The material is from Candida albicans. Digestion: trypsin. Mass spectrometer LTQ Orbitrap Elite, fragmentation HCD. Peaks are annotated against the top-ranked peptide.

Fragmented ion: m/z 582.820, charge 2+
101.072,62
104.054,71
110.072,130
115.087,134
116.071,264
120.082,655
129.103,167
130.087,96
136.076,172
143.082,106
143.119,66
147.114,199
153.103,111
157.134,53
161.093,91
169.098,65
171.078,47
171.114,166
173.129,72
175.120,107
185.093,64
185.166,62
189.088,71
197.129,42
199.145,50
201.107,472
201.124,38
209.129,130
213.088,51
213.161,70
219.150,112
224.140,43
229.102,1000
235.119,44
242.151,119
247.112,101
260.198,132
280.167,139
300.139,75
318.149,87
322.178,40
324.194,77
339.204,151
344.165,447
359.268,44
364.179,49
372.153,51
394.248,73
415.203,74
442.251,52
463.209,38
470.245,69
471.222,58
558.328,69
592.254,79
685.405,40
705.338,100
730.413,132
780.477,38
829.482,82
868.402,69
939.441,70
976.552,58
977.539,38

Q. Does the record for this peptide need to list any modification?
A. No, there is none to report.

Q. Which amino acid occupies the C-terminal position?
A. K, lysine.

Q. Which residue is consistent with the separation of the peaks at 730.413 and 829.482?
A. Observed difference: 99.069. Matching residue: valine (V). Residue mass: 99.068.

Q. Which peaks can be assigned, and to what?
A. Q immonium (101.072), F immonium (120.082), y1-H2O (129.103), y1-NH3 (130.087), y1 (147.114), a2 (161.093), b2-H2O (171.078), b2 (189.088), y2 (260.198), b3-H2O (318.149), y3 (359.268), DQQ internal (372.153), VDQQ internal (471.222), y6 (730.413), y7 (829.482), y8 (976.552)

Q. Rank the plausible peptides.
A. STFVDQQVLK
Probability: 0.99
Other contenders: n/a

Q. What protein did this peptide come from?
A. DNA replication licensing factor MCM5 (CDC46, Q59P49), residues 215 to 224.

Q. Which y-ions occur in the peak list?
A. y1, y2, y3, y6, y7 and y8.

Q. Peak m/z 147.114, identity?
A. m/z 147.114 is labelled y1, which refers to the last residue (K), charge 1+.

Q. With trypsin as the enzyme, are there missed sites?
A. No missed sites.